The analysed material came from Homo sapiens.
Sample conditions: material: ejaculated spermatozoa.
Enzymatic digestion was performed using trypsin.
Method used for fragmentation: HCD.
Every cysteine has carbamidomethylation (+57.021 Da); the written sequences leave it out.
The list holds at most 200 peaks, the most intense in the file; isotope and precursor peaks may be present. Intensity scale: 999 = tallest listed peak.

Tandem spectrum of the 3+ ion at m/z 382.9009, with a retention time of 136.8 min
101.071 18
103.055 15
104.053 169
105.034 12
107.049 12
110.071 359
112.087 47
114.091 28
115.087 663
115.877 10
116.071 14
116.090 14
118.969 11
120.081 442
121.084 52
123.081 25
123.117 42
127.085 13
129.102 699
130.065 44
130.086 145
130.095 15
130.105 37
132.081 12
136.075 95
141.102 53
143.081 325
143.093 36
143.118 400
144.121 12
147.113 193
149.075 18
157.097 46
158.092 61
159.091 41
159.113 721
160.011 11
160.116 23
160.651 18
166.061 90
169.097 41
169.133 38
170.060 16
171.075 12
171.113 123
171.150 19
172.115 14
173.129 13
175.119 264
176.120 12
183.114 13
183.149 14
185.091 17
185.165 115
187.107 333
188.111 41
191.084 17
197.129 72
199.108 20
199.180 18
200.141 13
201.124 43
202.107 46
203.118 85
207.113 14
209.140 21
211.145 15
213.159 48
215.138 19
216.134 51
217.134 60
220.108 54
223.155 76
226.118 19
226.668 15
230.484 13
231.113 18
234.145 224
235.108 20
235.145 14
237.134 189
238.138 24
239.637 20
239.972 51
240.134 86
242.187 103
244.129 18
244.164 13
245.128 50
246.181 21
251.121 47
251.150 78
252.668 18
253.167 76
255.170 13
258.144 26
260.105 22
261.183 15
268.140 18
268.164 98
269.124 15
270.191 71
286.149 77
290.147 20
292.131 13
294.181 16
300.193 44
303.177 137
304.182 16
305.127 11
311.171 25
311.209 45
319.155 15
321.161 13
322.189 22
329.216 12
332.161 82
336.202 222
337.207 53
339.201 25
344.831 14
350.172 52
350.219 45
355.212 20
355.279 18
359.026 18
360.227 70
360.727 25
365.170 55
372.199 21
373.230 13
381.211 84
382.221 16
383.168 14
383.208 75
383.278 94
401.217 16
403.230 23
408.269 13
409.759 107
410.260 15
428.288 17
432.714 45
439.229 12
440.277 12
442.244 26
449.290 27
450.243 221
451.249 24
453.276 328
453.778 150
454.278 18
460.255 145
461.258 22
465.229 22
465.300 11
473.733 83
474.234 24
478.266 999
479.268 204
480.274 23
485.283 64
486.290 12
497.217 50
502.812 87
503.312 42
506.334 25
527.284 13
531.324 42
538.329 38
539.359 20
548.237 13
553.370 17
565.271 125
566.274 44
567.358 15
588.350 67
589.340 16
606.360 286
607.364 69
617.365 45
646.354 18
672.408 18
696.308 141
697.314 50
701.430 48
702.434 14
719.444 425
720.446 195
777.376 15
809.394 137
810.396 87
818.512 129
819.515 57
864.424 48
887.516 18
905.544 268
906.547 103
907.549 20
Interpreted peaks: 115.087 [a2]; 116.090 [a2 M+1]; 120.081 [immonium F]; 121.084 [immonium F M+1]; 129.102 [y1-H2O]; 130.086 [y1-NH3]; 143.081 [b2]; 143.118 [internal AV-CO]; 144.121 [internal AV-CO M+1]; 147.113 [y1]; 159.113 [internal VS-CO]; 160.116 [internal VS-CO M+1]; 169.097 [internal VS-H2O]; 171.113 [internal AV]; 172.115 [internal AV M+1]; 185.165 [internal VL-CO]; 187.107 [internal VS]; 188.111 [internal VS M+1]; 207.113 [internal FS-CO]; 213.159 [internal VL]; 216.134 [y2-H2O]; 217.134 [internal PF-CO]; 234.145 [y2]; 235.108 [internal FS]; 239.637 [y4(2+)]; 240.134 [internal AVS-H2O]; 242.187 [internal LK]; 245.128 [internal PF]; 258.144 [internal AVS]; 300.193 [internal SVL]; 311.171 [b4-H2O]; 332.161 [internal PFS]; 360.227 [y6(2+)]; 360.727 [y6(2+) M+1]; 381.211 [y3]; 409.759 [y7(2+)]; 410.260 [y7(2+) M+1]; 428.288 [internal SVLK]; 453.276 [y8(2+)]; 453.778 [y8(2+) M+1]; 454.278 [y8(2+) M+2]; 460.255 [y4-H2O]; 461.258 [y4-H2O M+1]; 478.266 [y4]; 479.268 [y4 M+1]; 480.274 [y4 M+2]; 502.812 [y9(2+)]; 503.312 [y9(2+) M+1]; 538.329 [y10(2+)]; 588.350 [y5-H2O]; 589.340 [y5-NH3]; 606.360 [y5]; 607.364 [y5 M+1]; 701.430 [y6-H2O]; 702.434 [y6-H2O M+1]; 719.444 [y6]; 720.446 [y6 M+1]; 818.512 [y7]; 819.515 [y7 M+1]; 905.544 [y8]; 906.547 [y8 M+1]; 907.549 [y8 M+2]
Interpretation: AAVSVLKPFSK [0.99]
Modified residues: none; Chemical formula: C54H91N13O14; Precursor neutral mass: 1145.681 Da; Order not fixed by the main ion series: none